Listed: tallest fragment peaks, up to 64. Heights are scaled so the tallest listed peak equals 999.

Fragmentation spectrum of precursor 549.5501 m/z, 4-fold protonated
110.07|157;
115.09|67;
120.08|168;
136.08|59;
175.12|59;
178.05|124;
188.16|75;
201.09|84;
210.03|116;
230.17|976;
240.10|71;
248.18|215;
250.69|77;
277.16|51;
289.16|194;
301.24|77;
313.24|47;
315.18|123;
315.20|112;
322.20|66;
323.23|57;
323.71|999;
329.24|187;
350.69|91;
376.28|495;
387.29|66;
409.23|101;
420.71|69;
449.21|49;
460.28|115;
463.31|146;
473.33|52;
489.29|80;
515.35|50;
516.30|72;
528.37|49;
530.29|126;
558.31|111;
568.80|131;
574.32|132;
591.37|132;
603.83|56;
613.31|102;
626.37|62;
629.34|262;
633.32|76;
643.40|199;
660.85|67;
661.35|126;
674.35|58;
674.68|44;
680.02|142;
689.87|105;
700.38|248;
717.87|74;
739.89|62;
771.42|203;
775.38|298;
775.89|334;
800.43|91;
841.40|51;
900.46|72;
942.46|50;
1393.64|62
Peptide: [+229.1629]-VMNSRLEFNNDNRK[+229.1629] (near certain)
Modified residues: a TMT 6/10/11-plex tag on the N-terminus and a TMT 6/10/11-plex tag on K14
Mass error: +1.4 ppm
Bond coverage: 12 of 13
Neutral mass: 2194.171 Da
Identified fragments:
110.07|157 unassigned;
115.09|67 unassigned;
120.08|168 imm. F;
136.08|59 unassigned;
175.12|59 unassigned;
178.05|124 unassigned;
188.16|75 unassigned;
201.09|84 unassigned;
210.03|116 unassigned;
230.17|976 whole tag;
240.10|71 unassigned;
248.18|215 unassigned;
250.69|77 unassigned;
277.16|51 unassigned;
289.16|194 unassigned;
301.24|77 a1;
313.24|47 unassigned;
315.18|123 unassigned;
315.20|112 y3-NH3++;
322.20|66 unassigned;
323.23|57 unassigned;
323.71|999 y3++;
329.24|187 b1;
350.69|91 unassigned;
376.28|495 y1;
387.29|66 unassigned;
409.23|101 b5++;
420.71|69 unassigned;
449.21|49 unassigned;
460.28|115 b2;
463.31|146 unassigned;
473.33|52 unassigned;
489.29|80 unassigned;
515.35|50 y2-NH3;
516.30|72 unassigned;
528.37|49 unassigned;
530.29|126 b7++;
558.31|111 unassigned;
568.80|131 y7++;
574.32|132 b3;
591.37|132 unassigned;
603.83|56 b8++;
613.31|102 unassigned;
626.37|62 unassigned;
629.34|262 unassigned;
633.32|76 y8++;
643.40|199 unassigned;
660.85|67 b9++;
661.35|126 b4;
674.35|58 unassigned;
674.68|44 unassigned;
680.02|142 unassigned;
689.87|105 y9++;
700.38|248 unassigned;
717.87|74 b10++;
739.89|62 unassigned;
771.42|203 unassigned;
775.38|298 b11++;
775.89|334 b11++ 13C;
800.43|91 b5-NH3;
841.40|51 unassigned;
900.46|72 unassigned;
942.46|50 unassigned;
1393.64|62 unassigned

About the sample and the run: The sample was digested using trypsin.